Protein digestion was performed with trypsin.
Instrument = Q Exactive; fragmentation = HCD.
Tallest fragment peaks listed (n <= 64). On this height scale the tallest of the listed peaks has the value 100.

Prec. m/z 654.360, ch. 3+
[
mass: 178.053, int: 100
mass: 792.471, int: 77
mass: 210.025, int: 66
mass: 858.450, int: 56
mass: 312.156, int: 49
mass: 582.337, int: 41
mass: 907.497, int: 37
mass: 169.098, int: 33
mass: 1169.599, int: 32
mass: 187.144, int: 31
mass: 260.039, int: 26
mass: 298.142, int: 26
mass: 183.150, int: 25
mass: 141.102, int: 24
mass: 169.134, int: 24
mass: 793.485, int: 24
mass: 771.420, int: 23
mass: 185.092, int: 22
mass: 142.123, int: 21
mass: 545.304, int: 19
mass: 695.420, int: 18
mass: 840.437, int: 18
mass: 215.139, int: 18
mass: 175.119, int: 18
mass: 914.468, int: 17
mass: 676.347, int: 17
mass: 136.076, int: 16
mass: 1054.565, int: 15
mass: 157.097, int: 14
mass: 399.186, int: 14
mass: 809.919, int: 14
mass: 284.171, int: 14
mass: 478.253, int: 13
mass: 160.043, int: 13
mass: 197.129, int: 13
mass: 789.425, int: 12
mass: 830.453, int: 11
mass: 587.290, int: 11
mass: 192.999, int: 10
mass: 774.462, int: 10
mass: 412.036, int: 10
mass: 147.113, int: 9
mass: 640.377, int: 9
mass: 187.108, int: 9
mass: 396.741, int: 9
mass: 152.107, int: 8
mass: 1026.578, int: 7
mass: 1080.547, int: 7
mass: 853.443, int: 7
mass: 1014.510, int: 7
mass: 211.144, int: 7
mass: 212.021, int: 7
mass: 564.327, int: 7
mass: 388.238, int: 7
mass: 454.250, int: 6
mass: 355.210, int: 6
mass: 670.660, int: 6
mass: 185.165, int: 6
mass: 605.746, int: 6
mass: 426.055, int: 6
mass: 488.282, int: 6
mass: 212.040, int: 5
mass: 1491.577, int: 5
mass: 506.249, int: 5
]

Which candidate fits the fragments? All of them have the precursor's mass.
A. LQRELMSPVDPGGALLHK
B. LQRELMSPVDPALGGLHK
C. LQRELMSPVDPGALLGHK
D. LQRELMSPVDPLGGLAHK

Chosen: D (LQRELMSPVDPLGGLAHK). Matches among the b and y ions: 13 for A, 13 for B, 13 for C and 15 for D.

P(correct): 99%
Fragment annotation: y1 147.11, y2 284.17, y3 355.21, y6 582.34, y7 695.42, y8 792.47, y8^2 396.74, y9 907.50, y9^2 454.25, b5 640.38, b6 771.42, b7 858.45, b8^2 478.25, b9 1054.57, b10 1169.60, b7-H2O 840.44, b16-H2O^2 830.45, a9 1026.58, internal PVD 312.16, internal SPVD 399.19